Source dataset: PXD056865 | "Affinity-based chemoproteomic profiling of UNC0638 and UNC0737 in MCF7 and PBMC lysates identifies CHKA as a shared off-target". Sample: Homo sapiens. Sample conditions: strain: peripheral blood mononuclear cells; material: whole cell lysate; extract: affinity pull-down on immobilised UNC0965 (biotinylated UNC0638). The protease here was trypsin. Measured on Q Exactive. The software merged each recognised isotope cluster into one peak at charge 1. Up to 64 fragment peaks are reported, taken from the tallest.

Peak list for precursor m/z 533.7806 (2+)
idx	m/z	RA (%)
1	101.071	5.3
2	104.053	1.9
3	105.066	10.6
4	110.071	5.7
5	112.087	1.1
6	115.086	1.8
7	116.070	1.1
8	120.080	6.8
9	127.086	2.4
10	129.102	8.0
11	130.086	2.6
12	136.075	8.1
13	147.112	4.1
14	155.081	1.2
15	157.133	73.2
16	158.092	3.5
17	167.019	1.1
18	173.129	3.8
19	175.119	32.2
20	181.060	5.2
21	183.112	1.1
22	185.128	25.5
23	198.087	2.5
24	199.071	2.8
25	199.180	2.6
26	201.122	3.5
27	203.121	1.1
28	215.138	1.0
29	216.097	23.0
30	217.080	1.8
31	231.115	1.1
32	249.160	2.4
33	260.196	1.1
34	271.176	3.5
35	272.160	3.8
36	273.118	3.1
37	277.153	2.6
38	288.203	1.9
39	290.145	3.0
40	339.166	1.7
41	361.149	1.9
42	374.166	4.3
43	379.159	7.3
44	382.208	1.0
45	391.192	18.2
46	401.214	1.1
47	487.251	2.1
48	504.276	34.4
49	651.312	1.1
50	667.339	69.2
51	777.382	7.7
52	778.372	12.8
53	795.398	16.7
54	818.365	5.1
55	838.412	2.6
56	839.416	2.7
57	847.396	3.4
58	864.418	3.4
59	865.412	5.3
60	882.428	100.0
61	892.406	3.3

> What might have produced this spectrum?
ALSQYLTDR, probability 99%

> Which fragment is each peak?
immonium Q = 101.07; immonium R-NH3 = 112.09; immonium Y = 136.08; a2 = 157.13; y1-NH3 = 158.09; internal LS-CO = 173.13; y1 = 175.12; internal LS-H2O = 183.11; b2 = 185.13; internal SQ-H2O = 198.09; internal TD-H2O = 199.07; internal LS = 201.12; internal LT = 215.14; internal SQ = 216.10; internal TD = 217.08; internal YL-CO = 249.16; b3 = 272.16; y2-NH3 = 273.12; internal YL = 277.15; y2 = 290.15; internal SQY-H2O = 361.15; y3-NH3 = 374.17; internal SQY = 379.16; b4-H2O = 382.21; y3 = 391.19; y4-NH3 = 487.25; y4 = 504.28; y5 = 667.34; y6-H2O = 777.38; y6-NH3 = 778.37; y6 = 795.40; y7-H2O = 864.42; y7 = 882.43

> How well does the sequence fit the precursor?
Compared with the calculated m/z (533.7800), the error amounts to +1.1 ppm.